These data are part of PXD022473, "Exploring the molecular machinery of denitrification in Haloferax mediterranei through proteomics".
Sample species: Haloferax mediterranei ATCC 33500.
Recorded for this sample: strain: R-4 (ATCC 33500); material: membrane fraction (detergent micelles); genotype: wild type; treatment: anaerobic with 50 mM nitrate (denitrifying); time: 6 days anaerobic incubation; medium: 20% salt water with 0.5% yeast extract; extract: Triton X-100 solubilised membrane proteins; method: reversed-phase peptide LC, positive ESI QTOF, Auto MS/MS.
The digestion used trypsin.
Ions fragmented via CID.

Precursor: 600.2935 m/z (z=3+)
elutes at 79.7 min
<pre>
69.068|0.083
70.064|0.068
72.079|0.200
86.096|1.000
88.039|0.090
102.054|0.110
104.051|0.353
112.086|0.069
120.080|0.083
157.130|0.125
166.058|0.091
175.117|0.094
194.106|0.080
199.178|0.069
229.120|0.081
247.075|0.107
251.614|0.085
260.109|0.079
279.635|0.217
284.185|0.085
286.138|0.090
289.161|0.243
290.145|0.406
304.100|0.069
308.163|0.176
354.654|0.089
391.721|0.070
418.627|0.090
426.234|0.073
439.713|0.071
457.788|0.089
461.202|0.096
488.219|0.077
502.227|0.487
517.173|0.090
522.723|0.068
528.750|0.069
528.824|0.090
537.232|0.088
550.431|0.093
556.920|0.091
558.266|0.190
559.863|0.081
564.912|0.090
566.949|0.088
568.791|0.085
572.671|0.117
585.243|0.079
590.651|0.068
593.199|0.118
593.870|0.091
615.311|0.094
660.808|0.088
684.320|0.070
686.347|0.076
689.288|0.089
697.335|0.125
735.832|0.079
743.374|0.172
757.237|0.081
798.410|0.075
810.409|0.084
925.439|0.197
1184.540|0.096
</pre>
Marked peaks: 175.117 = y1 +R | 290.145 = y2 +D | 502.227 = y4 +PD | 251.614 = y4++ | 615.311 = y5 +I | 308.163 = y5++ | 686.347 = y6 +A | 743.374 = y7 +G | 697.335 = b6 | 810.409 = b7 +I | 925.439 = b8 +D | 528.750 = b9++ +M | 1184.540 = b11 +GA | 229.120 = int LD | 247.075 = int DM | 260.109 = int MGA | 70.064 = immonium P | 86.096 = immonium L/I | 88.039 = immonium D | 104.051 = immonium M | 112.086 = immonium R-NH3
Putative peptide: MHSLDLIDMGAIPDDR (90%)
Modified residues: none; Theoretical neutral mass: 1797.8390 Da; Precursor error: +10.9 ppm; Matched intensity: 49%; Bond coverage: 9 of 15; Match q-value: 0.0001; Order not shown by the fragments: M1-L6, P13-D14